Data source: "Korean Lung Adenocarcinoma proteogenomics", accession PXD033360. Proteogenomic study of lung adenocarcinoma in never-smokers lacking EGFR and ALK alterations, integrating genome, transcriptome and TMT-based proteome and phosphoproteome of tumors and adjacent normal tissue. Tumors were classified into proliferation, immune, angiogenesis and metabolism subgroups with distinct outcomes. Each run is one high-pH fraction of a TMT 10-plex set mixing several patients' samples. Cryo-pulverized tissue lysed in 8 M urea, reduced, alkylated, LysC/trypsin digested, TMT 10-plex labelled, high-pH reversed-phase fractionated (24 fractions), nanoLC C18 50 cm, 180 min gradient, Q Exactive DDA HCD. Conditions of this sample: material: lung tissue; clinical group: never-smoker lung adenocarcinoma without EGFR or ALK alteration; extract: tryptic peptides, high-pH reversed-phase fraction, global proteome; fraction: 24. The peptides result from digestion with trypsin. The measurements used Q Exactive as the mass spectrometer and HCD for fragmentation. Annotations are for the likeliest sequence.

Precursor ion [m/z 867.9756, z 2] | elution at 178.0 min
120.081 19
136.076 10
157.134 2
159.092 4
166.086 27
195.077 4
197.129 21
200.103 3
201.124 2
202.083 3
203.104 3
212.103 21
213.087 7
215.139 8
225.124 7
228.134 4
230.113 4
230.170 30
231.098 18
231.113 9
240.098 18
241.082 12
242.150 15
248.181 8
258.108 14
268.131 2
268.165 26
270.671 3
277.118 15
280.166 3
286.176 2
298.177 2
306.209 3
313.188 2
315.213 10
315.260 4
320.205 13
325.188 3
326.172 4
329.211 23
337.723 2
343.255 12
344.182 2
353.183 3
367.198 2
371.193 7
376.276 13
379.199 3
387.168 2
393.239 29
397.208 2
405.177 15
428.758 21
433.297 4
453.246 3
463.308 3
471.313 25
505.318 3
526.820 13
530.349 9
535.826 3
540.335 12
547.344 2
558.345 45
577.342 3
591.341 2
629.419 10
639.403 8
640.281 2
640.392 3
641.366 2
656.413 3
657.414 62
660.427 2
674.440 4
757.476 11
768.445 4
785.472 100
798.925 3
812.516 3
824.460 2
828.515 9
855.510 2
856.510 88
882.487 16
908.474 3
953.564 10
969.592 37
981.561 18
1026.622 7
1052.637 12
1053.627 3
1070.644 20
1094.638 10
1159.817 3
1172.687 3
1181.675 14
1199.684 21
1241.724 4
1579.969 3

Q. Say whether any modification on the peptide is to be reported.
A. Yes, it has a TMT 6/10/11-plex tag on the N-terminus.

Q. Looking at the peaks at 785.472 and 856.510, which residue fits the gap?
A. Spacing 71.038 -> alanine (A), residue mass 71.037.

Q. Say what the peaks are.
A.
| m/z | ion |
|---|---|
| 166.09 | y1 +F |
| 343.26 | b1 +[TMT6plex]-L |
| 471.31 | b2 +Q |
| 558.35 | b3 +S |
| 657.41 | b4 +V |
| 785.47 | b5 +Q |
| 856.51 | b6 +A |
| 969.59 | b7 +L |
| 1070.64 | b8 +T |
| 1199.68 | b9 +E |
| 277.12 | y2-H2O |
| 405.18 | y3-H2O |
| 540.34 | b3-H2O |
| 639.40 | b4-H2O |
| 640.39 | b4-NH3 |
| 768.45 | b5-NH3 |
| 1052.64 | b8-H2O |
| 1181.68 | b9-H2O |
| 315.26 | a1 |
| 530.35 | a3 |
| 629.42 | a4 |
| 757.48 | a5 |
| 828.52 | a6 |
| 197.13 | int LT-H2O |
| 200.10 | int QA |
| 203.10 | int TE-CO |
| 213.09 | int TE-H2O |
| 215.14 | int LT |
| 228.13 | int VQ |
| 230.11 | int QE-CO |
| 231.10 | int TE |
| 240.10 | int QE-H2O |
| 242.15 | int IQ |
| 258.11 | int QE |
| 268.17 | int ALT-H2O |
| 286.18 | int ALT |
| 313.19 | int QAL |
| 326.17 | int LTE-H2O |
| 344.18 | int LTE |
| 353.18 | int EIQ-H2O |
| 371.19 | int EIQ |
| 120.08 | Imm-F |
| 230.17 | intact tag |

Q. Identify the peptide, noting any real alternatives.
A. [TMT6plex]-LQSVQALTEIQEF, probability 99%

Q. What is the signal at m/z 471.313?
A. The peak at m/z 471.313 belongs to b2, i.e. the first 2 residues (LQ), charge 1+.

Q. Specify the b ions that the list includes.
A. b1, b2, b3, b4, b5, b6, b7, b8 and b9.